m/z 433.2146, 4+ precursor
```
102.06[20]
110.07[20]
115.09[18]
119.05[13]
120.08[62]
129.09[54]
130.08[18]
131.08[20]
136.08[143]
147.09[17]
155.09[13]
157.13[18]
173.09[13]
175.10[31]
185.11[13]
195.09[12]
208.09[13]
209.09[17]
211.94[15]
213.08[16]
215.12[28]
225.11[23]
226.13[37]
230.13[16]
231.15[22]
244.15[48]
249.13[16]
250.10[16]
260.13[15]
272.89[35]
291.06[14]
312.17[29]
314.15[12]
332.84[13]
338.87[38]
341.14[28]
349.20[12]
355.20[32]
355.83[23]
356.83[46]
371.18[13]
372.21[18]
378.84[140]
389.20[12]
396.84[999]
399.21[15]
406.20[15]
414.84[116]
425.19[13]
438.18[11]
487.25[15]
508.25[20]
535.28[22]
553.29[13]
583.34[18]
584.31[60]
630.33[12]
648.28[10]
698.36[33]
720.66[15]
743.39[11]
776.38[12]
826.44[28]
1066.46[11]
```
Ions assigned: {"imm E": 102.06, "imm H": 110.07, "y3": 399.21, "y5": 583.34, "y6": 698.36, "y7": 826.44}
Best hit: SSAELSAEEKDALSHR
Assignment confidence: good, 90%
Close rivals: nothing close
Monoisotopic mass: 1728.8279 Da
Mass error: +0.8 ppm
Matched intensity: 5%
Bond coverage: 4 of 15
From protein: dITP/XTP pyrophosphatase (Cgl2500, Q8NMR5)
Position in protein: 173-188
Measured neutral mass: 1728.829 Da
Residues the ladder does not order: S1-E9, A12-L13, S14-R16

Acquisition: The sample analysed here came from Corynebacterium glutamicum ATCC 13032. The sample: strain: ATCC 13032; genotype: wild type; material: cells; medium: glucose minimal medium; time: late exponential phase; treatment: regular iron; dose: 36 µM iron. The protein sample was treated with trypsin for digestion. Data were collected on TripleTOF 6600.